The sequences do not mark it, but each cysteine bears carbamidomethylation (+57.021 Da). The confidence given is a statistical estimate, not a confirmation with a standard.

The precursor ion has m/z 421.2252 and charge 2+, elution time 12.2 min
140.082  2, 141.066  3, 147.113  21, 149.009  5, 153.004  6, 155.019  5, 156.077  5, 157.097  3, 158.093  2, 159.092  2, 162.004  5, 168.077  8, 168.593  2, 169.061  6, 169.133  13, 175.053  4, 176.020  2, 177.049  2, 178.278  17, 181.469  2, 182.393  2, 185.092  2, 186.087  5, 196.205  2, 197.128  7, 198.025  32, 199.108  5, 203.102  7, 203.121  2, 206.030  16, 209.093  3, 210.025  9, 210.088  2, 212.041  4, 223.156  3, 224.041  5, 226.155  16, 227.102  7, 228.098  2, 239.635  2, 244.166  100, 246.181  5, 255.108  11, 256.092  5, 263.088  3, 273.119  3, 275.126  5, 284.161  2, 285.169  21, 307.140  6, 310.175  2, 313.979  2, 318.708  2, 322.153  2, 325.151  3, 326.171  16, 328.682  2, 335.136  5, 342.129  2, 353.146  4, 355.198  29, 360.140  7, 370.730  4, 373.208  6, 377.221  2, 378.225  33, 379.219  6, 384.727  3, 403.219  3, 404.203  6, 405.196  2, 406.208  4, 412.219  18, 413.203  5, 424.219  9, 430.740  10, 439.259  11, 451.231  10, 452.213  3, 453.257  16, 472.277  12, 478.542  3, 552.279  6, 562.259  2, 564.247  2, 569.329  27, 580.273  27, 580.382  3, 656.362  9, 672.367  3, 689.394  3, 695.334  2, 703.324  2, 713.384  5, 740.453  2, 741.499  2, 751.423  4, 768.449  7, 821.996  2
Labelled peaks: y1 +K (147.113) | y2 +P (244.166) | y3 +E (373.208) | y4 +V (472.277) | y5 +P (569.329) | y5++ (285.169) | y6 +S (656.362) | y6++ (328.682) | y7 +G (713.384) | b2 +QG (186.087) | b3 +S (273.119) | b7 (695.334) | y2-H2O (226.155) | y3-H2O (355.198) | b2-H2O (168.077) | b2-NH3 (169.061) | b3-H2O (255.108) | b3-NH3 (256.092) | b4-NH3 (353.146) | b5-H2O (451.231) | b5-NH3 (452.213) | b6-H2O (580.273) | a2 (158.093) | parent-H2O++ (412.219) | int(SP-CO) (157.097) | int(PV-CO) (169.133) | int(SP) (185.092) | int(PV) (197.128) | int(EP-CO) (199.108) | int(EP-H2O) (209.093) | int(EP) (227.102) | int(SPV) (284.161) | int(PVE) (326.171) | int(SPVE) (413.203)
Peptide call: QGSPVEPK, confident, 99%
Calculated mass: 840.4341 Da; Precursor error: +2.0 ppm; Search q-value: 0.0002; From protein: Uncharacterized protein KIAA1671 (KIAA1671, Q9BY89); Protein positions: 1017-1024; Organism: Homo sapiens; Neutral mass: 840.436 Da; Order taken from the database: none

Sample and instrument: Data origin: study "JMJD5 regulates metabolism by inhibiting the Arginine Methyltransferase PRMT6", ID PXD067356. The study covers Homo sapiens and Mus musculus. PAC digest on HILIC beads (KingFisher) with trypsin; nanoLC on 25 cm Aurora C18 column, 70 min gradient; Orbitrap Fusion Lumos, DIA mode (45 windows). Recorded for this sample: genotype: JMJD5 catalytically dead mutant. Enzyme: trypsin. MS2 spectra: HCD, acquired on Orbitrap Fusion Lumos.